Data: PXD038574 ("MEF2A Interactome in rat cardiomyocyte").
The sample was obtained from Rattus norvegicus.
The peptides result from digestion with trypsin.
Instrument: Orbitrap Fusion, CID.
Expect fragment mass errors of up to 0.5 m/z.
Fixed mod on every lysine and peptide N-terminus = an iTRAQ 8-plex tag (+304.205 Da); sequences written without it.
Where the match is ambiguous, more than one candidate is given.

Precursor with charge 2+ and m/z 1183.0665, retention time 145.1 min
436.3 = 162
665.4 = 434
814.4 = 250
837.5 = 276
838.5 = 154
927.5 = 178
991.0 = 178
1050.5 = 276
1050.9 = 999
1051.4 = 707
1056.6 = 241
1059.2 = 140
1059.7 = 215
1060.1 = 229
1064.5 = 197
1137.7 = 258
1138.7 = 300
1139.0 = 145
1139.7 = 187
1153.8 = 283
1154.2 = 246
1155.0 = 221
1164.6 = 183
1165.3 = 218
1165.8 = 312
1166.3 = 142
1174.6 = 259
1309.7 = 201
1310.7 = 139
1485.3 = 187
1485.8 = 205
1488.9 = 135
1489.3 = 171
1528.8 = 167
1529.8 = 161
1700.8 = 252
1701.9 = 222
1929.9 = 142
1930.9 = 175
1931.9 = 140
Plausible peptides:
1. MSQYLENMNIGDTIEFR, probable
Mods: only the fixed ones | Molecular formula: C95[13C]7H161N26[15N]O33S2 | Theoretical neutral mass: 2364.1397 Da | Precursor mass error: -9.0 ppm | Share of listed intensity explained: 35% | Cleavages seen: 7 of 16 | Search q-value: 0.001 | Protein's organism: Rattus norvegicus | Observed mass: 2364.118 Da
Assigned peaks: 436.3: b1, 665.4: y5, 814.4: b4, 837.5: y7, 838.5: y7 13C, 927.5: b5, 1056.6: b6, 1064.5: y9, 1309.7: y11, 1310.7: y11 13C, 1528.8: b10, 1529.8: b10 13C, 1700.8: b12, 1701.9: b12 13C, 1929.9: y16, 1930.9: y16 13C